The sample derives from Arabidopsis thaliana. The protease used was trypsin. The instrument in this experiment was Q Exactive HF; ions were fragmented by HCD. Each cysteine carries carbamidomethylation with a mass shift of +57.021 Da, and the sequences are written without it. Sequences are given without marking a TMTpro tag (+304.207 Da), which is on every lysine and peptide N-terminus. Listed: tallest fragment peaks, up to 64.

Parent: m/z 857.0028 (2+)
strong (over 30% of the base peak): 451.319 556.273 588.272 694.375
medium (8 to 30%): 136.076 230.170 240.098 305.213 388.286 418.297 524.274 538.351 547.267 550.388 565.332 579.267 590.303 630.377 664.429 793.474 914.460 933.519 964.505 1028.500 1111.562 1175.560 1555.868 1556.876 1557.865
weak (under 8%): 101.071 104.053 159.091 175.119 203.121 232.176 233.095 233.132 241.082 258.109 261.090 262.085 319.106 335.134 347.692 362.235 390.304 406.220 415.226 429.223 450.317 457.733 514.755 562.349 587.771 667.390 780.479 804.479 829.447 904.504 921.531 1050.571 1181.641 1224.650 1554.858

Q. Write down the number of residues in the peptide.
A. Number of residues: 10.

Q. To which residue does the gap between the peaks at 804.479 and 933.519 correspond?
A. A residue mass of 129.043, that of glutamate (E), matches the observed gap of 129.040.

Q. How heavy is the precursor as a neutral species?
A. In daltons, 1711.991, from (m/z − 1.00728) × 2.

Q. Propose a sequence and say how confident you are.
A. GLSLEEIESK
Chance of being right: 99%

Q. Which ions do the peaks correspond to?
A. 451.319 (y1+); 305.213 (intact tag); 933.519 (b6+); 538.351 (y2+); 362.235 (b1+); 667.390 (y3+); 562.349 (b3+); 780.479 (y4+); 804.479 (b5+)
Likely co-fragmented peptide: LM(ox)EYGNM(ox)LVMEQENVK, 3+, precursor 856.77. Ions: 550.388 (y2+); 565.332 (b2+); 664.429 (y3+); 694.375 (b3+); 793.474 (y4+); 914.460 (b5+); 921.531 (y5+); 1028.500 (b6+); 1050.571 (y6+)